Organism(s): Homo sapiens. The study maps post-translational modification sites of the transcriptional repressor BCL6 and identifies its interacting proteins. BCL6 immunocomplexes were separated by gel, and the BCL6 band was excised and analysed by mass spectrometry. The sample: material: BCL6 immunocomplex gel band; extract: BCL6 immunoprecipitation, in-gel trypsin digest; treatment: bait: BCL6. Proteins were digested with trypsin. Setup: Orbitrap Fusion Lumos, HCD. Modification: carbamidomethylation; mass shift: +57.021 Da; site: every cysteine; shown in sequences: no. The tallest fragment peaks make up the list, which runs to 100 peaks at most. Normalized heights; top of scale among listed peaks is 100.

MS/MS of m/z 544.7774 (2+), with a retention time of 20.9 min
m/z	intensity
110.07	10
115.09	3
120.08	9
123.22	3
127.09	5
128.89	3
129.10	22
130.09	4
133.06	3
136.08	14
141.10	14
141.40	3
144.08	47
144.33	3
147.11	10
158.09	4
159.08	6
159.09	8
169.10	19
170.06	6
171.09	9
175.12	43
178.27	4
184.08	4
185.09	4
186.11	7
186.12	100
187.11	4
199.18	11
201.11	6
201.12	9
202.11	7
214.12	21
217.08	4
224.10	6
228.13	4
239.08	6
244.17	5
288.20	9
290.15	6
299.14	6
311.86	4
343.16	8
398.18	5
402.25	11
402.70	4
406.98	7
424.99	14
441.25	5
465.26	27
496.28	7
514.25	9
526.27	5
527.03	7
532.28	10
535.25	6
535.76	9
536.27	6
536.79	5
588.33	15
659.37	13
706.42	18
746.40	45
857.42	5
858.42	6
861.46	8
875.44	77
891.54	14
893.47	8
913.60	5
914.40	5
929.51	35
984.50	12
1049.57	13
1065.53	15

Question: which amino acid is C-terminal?
R, arginine.

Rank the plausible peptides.
NVESAWNIR
Reliability: confident
Competing matches: none found

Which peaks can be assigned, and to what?
ion	m/z
y1-NH3	158.09
internal SA	159.08
W immonium	159.09
y1	175.12
a2	186.12
b2	214.12
internal ES	217.08
y2	288.20
b3	343.16
y3	402.25
precursor-NH3^2	536.27
y4	588.33
y5	659.37
y6	746.40
y7-H2O	857.42
y7-NH3	858.42
y7	875.44

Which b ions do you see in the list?
b2 and b3.